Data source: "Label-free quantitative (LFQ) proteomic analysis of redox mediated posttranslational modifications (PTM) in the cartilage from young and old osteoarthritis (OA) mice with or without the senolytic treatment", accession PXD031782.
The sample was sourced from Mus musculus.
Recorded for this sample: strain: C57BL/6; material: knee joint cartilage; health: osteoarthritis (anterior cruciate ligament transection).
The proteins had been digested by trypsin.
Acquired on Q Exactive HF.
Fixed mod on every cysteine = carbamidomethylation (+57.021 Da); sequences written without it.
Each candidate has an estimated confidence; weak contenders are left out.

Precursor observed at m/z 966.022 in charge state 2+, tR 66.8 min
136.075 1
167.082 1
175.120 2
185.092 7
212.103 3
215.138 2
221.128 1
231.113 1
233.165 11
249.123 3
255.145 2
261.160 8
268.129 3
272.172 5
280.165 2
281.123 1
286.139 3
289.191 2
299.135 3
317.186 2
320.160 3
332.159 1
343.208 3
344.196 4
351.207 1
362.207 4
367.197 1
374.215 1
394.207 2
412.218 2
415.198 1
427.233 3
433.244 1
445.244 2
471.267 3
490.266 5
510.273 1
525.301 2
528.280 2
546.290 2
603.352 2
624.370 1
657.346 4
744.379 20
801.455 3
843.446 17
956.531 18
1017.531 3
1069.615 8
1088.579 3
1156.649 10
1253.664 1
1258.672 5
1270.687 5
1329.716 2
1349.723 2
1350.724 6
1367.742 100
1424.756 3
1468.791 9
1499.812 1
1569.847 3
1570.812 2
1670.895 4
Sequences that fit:
#1 FLTTTPNSLLVSWQAPR - 0.99
Modifications: none; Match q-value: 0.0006; Protein: Fibronectin (Fn1, P11276); Measured neutral mass: 1930.029 Da; Order taken from the database: F1-L2
Labelled peaks:
175.120  y1
272.172  y2
343.208  y3
471.267  y4
657.346  y5
744.379  y6
843.446  y7
956.531  y8
1069.615  y9
1156.649  y10
1270.687  y11
1367.742  y12
1468.791  y13
1569.847  y14
1670.895  y15
261.160  b2
362.207  b3
255.145  y2-NH3
1253.664  y11-NH3
1349.723  y12-H2O
1350.724  y12-NH3
344.196  b3-H2O
445.244  b4-H2O
546.290  b5-H2O
1570.812  b14-H2O
233.165  a2
212.103  internal-PN
215.138  internal-LT
281.123  internal-PNS-H2O
299.135  internal-PNS
412.218  internal-PNSL
525.301  internal-PNSLL
624.370  internal-PNSLLV